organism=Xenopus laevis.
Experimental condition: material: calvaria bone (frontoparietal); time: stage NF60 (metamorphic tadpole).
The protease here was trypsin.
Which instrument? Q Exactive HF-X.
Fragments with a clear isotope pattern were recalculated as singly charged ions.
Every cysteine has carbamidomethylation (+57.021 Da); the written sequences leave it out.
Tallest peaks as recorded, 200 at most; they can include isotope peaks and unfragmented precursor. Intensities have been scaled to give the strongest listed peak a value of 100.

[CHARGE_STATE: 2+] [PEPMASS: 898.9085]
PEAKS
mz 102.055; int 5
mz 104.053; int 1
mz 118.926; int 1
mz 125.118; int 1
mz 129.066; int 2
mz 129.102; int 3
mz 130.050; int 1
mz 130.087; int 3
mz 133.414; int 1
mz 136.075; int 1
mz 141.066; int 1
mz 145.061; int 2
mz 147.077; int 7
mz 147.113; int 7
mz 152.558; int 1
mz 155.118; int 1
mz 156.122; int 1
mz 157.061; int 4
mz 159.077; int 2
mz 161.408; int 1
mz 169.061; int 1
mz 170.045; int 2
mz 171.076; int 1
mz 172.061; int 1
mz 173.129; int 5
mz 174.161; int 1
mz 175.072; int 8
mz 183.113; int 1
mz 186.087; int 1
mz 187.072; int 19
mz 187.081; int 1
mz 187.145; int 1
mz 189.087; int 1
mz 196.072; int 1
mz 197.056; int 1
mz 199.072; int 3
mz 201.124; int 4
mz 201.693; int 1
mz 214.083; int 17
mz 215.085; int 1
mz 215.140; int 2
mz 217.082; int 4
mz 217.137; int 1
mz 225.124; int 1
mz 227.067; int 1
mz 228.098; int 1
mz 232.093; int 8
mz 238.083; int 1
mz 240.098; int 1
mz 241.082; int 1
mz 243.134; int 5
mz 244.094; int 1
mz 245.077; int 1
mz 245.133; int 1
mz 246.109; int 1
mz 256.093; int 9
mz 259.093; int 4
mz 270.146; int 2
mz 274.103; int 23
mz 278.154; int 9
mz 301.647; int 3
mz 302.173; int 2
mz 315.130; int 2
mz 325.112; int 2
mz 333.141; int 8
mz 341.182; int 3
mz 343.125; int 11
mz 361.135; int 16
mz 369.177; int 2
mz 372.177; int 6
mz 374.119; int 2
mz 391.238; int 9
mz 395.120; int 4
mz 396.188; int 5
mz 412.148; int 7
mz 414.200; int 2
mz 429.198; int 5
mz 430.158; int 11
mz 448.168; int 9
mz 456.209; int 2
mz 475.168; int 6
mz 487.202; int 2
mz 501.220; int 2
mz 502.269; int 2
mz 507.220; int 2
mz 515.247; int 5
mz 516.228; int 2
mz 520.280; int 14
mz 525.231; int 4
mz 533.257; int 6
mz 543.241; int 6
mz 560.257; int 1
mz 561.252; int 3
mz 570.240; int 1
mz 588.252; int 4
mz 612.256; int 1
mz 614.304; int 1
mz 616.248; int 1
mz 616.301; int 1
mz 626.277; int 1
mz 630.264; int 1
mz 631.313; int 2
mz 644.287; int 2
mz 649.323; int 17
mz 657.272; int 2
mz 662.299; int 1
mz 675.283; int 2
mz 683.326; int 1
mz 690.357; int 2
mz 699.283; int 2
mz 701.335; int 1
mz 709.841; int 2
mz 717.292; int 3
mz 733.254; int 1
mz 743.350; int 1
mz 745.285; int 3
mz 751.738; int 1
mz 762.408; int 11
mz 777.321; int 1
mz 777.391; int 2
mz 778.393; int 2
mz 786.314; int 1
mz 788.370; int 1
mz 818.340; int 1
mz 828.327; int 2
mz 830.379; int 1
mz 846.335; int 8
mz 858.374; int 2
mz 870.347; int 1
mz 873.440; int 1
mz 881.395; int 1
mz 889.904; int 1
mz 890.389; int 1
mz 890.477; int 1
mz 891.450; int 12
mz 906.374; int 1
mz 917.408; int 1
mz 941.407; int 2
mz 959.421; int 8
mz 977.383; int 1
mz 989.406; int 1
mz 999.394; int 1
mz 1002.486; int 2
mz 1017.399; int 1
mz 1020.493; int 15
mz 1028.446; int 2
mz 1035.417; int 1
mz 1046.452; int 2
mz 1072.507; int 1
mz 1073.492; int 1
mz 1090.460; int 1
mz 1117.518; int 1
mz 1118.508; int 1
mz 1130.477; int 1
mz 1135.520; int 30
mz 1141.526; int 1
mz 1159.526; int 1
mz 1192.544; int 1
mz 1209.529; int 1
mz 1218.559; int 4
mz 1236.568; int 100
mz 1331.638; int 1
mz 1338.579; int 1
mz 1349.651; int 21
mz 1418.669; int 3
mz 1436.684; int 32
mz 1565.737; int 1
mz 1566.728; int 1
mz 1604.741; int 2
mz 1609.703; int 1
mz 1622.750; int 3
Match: SSGESITDEEIEELMK
How sure: very high
Mods: none
Formula: C73H121N17O33S
Monoisotopic mass: 1795.8033 Da
Error: -0.5 ppm
Matched intensity: 79%
Backbone bonds with an ion: 14 of 15
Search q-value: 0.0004
Observed mass: 1795.802 Da
Stretches of unproven order: none
Assignments:
m/z 102.055: E immonium
m/z 104.053: M immonium
m/z 129.102: y1-H2O+
m/z 130.087: y1-NH3+
m/z 145.061: internal SG
m/z 147.077: a2+
m/z 147.113: y1+
m/z 157.061: b2-H2O+
m/z 159.077: internal GE-CO
m/z 169.061: internal GE-H2O
m/z 173.129: internal SI-CO
m/z 175.072: b2+
m/z 183.113: internal SI-H2O
m/z 187.072: internal GE
m/z 187.145: internal IT-CO
m/z 189.087: internal ES-CO
m/z 199.072: internal ES-H2O
m/z 201.124: internal SI
m/z 214.083: b3-H2O+
m/z 215.085: b3-H2O+ 13C
m/z 215.140: internal IT
m/z 217.082: internal ES
m/z 217.137: internal LM-CO
m/z 225.124: internal EI-H2O
m/z 227.067: internal DE-H2O
m/z 232.093: b3+
m/z 241.082: internal EE-H2O
m/z 243.134: internal EI
m/z 245.077: internal DE
m/z 245.133: internal LM
m/z 256.093: internal SGE-H2O
m/z 259.093: internal EE
m/z 274.103: internal SGE
m/z 278.154: y2+
m/z 302.173: internal SIT
m/z 333.141: a4+
m/z 343.125: b4-H2O+
m/z 361.135: b4+
m/z 372.177: internal EEI
m/z 374.119: internal DEE
m/z 391.238: y3+
m/z 430.158: b5-H2O+
m/z 448.168: b5+
m/z 475.168: internal TDEE
m/z 487.202: internal DEEI
m/z 501.220: internal EEIE
m/z 502.269: y4-H2O+
m/z 520.280: y4+
m/z 533.257: a6+
m/z 543.241: b6-H2O+
m/z 561.252: b6+
m/z 631.313: y5-H2O+
m/z 644.287: b7-H2O+
m/z 649.323: y5+
m/z 662.299: b7+
m/z 709.841: y12-H2O++
m/z 762.408: y6+
m/z 777.321: b8+
m/z 873.440: y7-H2O+
m/z 889.904: p-H2O++
m/z 890.389: p-NH3++
m/z 891.450: y7+
m/z 906.374: b9+
m/z 1002.486: y8-H2O+
m/z 1017.399: b10-H2O+
m/z 1020.493: y8+
m/z 1035.417: b10+
m/z 1117.518: y9-H2O+
m/z 1130.477: b11-H2O+
m/z 1135.520: y9+
m/z 1218.559: y10-H2O+
m/z 1236.568: y10+
m/z 1331.638: y11-H2O+
m/z 1349.651: y11+
m/z 1418.669: y12-H2O+
m/z 1436.684: y12+
m/z 1565.737: y13+
m/z 1566.728: y13+ 13C
m/z 1604.741: y14-H2O+
m/z 1622.750: y14+